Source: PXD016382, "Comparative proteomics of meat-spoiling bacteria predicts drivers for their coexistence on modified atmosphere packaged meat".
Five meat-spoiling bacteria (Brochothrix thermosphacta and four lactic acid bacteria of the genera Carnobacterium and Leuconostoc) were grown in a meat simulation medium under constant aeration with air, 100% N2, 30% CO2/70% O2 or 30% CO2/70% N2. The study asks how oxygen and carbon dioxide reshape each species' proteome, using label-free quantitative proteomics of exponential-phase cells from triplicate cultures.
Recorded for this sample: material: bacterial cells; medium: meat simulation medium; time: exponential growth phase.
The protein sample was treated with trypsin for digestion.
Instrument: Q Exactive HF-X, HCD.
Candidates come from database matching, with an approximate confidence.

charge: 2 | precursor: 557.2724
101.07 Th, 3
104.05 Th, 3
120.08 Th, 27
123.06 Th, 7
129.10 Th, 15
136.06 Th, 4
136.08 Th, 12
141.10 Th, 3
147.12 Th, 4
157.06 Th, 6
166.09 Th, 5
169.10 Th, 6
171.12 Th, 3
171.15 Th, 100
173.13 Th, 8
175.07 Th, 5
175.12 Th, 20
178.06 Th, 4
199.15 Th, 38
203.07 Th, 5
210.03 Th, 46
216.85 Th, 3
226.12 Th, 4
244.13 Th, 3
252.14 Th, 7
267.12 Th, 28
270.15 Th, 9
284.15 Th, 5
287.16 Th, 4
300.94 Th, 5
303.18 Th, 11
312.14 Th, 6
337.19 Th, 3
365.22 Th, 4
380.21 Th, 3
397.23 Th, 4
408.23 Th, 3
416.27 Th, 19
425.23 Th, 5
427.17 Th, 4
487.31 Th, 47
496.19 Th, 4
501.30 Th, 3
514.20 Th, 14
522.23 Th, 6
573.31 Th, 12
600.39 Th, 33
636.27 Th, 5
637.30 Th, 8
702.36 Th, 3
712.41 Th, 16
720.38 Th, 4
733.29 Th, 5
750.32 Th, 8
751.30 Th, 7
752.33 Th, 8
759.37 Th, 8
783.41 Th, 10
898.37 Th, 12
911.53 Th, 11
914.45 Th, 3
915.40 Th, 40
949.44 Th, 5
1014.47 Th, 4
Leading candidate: VVYDKDNNF 0.99
Modifications: none; Chemical formula: C50H72N12O17; Observed mass: 1112.530 Da
Annotation:
  120.08 immonium F
  136.08 immonium Y
  166.09 y1
  171.15 a2
  199.15 b2
  522.23 int(YDKD)
  637.30 y5
  702.36 b6-H2O
  752.33 y6
  898.37 y7-NH3
  915.40 y7
  1014.47 y8